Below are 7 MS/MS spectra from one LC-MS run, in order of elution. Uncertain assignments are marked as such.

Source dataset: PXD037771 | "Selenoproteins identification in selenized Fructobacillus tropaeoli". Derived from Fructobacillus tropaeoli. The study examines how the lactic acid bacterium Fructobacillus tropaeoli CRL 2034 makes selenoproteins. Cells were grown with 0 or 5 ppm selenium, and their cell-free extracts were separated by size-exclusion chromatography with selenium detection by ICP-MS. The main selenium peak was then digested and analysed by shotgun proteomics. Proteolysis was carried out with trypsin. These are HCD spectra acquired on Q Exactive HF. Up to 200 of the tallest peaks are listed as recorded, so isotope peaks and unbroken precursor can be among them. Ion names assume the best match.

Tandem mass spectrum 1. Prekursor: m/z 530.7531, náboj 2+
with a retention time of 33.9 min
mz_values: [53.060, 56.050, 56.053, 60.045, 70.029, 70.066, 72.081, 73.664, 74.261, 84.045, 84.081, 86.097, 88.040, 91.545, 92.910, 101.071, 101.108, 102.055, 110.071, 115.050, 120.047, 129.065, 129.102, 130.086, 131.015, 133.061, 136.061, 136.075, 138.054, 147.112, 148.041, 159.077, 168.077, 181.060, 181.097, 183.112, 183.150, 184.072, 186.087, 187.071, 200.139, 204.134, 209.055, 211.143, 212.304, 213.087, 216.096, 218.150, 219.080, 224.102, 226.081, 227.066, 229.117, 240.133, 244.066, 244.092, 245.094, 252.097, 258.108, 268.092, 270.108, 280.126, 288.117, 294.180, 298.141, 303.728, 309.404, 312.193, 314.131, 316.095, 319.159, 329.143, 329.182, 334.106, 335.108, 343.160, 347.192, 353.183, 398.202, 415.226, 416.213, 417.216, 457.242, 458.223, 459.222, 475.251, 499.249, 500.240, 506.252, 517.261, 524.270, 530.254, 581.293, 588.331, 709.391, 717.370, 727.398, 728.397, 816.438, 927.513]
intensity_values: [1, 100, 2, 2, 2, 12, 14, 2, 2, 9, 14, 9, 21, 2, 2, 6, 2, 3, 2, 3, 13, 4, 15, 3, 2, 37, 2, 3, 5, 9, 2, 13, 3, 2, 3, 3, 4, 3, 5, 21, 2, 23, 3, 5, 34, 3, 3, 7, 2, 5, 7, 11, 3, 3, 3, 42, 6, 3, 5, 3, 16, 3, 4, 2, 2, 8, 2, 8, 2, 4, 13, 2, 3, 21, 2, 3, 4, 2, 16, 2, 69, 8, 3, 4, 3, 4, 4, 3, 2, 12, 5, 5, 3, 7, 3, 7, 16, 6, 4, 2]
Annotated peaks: none made
Putative IDs: unidentified
Measured neutral mass: 1059.492 Da

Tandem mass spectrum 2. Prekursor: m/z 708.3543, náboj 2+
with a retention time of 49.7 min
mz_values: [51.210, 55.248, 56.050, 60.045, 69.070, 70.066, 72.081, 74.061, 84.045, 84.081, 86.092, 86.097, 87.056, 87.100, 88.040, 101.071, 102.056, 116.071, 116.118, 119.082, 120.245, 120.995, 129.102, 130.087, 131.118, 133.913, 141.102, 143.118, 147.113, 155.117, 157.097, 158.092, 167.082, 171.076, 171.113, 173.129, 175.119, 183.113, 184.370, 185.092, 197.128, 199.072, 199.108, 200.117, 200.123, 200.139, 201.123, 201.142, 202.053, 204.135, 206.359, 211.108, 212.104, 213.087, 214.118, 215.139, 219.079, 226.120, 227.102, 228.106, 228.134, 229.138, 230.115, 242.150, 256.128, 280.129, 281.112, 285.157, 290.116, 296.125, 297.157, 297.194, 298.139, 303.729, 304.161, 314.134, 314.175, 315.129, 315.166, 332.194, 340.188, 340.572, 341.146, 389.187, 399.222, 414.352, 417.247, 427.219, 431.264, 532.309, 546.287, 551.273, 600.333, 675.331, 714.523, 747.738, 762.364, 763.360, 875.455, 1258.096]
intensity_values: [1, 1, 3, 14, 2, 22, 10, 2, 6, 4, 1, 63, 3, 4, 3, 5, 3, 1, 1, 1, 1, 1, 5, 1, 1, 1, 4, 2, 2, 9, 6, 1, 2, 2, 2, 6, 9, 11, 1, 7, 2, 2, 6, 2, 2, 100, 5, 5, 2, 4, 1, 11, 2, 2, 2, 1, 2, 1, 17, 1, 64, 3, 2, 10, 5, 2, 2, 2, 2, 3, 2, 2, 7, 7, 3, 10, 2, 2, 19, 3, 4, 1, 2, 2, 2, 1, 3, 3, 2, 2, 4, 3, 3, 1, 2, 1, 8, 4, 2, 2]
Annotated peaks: none made
Putative IDs: unassigned
Measured neutral mass: 1414.694 Da

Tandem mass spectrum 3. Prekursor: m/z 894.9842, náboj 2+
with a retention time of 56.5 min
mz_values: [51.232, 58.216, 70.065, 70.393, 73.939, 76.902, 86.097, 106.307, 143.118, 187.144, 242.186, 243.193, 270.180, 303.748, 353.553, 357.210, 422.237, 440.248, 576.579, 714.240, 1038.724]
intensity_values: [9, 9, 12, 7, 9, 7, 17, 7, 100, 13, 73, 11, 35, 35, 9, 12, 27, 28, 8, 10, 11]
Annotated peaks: none made
Putative IDs: no confident match
Measured neutral mass: 1787.954 Da

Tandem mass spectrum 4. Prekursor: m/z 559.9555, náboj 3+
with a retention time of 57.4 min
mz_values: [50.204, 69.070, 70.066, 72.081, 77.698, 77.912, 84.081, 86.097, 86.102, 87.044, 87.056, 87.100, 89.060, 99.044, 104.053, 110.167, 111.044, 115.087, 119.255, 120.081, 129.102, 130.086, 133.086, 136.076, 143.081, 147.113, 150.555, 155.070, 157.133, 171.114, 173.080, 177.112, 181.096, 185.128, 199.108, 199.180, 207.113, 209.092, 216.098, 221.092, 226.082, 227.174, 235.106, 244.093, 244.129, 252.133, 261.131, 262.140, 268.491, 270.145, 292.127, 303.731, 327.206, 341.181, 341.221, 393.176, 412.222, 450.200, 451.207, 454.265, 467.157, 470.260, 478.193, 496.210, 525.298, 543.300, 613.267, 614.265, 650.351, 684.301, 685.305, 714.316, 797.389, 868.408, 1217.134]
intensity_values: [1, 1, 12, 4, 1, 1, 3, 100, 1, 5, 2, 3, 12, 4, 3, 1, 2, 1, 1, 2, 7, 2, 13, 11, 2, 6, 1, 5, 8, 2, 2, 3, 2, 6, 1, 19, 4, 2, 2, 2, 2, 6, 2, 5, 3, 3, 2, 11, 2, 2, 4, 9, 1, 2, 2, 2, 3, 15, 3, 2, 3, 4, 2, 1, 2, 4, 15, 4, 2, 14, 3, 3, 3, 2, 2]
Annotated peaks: 147.11 (y_1) | 227.17 (b_2) | 341.22 (b_3) | 470.26 (b_4) | 129.10 (y_1-H2O) | 130.09 (y_1-NH3) | 199.18 (a_2) | 72.08 (imm(V)) | 84.08 (imm(K-NH3)) | 86.10 (imm(L/I)) | 87.06 (imm(N)) | 120.08 (imm(F))
Putative IDs:
1. ILNEEEFDEVTVIK	25%
2. another sequence or form	75%
Measured neutral mass: 1676.845 Da

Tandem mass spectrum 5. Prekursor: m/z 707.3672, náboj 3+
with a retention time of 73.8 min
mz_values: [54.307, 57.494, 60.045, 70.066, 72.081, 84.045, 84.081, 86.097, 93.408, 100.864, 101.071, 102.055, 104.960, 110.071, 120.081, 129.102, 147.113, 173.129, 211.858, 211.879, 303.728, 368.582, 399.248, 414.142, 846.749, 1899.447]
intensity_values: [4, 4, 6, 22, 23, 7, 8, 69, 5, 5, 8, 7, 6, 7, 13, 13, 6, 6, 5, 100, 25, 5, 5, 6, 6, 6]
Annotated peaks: none made
Putative IDs: no peptide assigned
Measured neutral mass: 2119.080 Da

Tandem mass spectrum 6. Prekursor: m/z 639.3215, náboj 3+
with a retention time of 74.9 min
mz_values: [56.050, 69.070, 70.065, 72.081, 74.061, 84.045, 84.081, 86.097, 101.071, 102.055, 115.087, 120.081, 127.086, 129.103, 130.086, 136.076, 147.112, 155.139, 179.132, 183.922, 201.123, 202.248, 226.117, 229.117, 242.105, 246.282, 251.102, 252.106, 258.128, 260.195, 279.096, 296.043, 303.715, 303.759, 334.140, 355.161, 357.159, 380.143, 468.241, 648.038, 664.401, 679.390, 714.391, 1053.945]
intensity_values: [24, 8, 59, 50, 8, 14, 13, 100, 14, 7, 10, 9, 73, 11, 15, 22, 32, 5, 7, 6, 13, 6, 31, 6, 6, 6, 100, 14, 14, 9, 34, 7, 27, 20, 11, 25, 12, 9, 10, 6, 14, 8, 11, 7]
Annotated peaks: none made
Putative IDs: not identified
Measured neutral mass: 1914.943 Da

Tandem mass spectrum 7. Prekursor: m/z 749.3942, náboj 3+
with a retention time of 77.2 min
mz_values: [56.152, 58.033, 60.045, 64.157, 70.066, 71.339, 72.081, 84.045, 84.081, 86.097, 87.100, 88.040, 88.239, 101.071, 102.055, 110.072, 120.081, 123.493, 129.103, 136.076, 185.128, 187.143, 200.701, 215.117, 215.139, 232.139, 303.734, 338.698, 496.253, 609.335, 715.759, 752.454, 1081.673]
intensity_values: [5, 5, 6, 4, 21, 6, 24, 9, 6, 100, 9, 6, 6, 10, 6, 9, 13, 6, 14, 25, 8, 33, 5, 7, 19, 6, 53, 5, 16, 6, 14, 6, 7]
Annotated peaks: none made
Putative IDs: no peptide assigned
Measured neutral mass: 2245.161 Da